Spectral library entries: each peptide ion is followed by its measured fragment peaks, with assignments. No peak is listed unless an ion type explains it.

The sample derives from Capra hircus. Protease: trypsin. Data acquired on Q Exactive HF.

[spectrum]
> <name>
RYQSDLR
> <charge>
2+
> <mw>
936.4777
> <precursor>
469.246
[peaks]
112.087: 15 = imm(R-NH3)
136.076: 9 = imm(Y)
157.110: 8 = y1-H2O
158.093: 12 = y1-NH3
175.119: 61 = y1
271.178: 17 = y2-NH3
288.204: 100 = y2
303.147: 14 = b2-NH3
320.171: 8 = b2
448.230: 6 = b3
460.738: 8 = prec-NH3(2+)
535.260: 8 = b4
633.260: 24 = b5-NH3
650.290: 56 = b5
781.379: 8 = y6
Certainty: 99%